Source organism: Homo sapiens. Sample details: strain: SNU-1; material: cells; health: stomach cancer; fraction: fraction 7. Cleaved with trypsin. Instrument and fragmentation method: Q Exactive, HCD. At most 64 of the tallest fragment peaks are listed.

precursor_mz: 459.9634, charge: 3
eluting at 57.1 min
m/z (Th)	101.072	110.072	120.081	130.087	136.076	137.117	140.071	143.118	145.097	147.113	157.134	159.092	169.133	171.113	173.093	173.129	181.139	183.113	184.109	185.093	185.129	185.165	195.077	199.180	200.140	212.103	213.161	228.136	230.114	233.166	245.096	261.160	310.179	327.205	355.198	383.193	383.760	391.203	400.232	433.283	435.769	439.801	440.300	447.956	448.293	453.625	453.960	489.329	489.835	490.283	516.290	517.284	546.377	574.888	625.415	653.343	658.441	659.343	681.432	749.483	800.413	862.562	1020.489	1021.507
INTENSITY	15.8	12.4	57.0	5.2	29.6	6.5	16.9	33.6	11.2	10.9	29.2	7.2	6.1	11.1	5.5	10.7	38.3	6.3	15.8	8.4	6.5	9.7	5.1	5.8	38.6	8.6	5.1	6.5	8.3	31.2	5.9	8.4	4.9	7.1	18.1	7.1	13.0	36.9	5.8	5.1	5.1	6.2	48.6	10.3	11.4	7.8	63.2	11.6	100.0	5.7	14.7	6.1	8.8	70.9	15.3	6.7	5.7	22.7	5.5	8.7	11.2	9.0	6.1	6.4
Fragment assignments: y1 +R[Label:13C(6)] = 181.139; y6++ = 383.760; y7++ +L = 440.300; y8++ +V = 489.835; y9++ +I = 546.377; y10++ +G = 574.888; y11++ +T = 625.415; b2 +QT = 230.114; y6-NH3 = 749.483; y7-NH3 = 862.562; b2-H2O = 212.103; b4-NH3 = 383.193; b8-H2O++ = 435.769; a1 = 101.072; prec-H2O+++ = 453.960; internal-GI-CO = 143.118; internal-GI = 171.113; internal-IV-CO = 185.165; internal-LN-CO = 200.140; internal-IV = 213.161; internal-LN = 228.136; internal-VLN = 327.205
Top candidate: QTGIVLNR[Label:13C(6)]PVLR[Label:13C(6)] (prob. 0.99)
Modifications: a heavy SILAC label on R8 and a heavy SILAC label on R12 | Molecular formula: C48[13C]12H108N20O16 | Theoretical neutral mass: 1376.8655 Da | Precursor mass error: +2.1 ppm | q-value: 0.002 | Protein: Splicing factor 3B subunit 2 (SF3B2, Q13435) | Taxon: Homo sapiens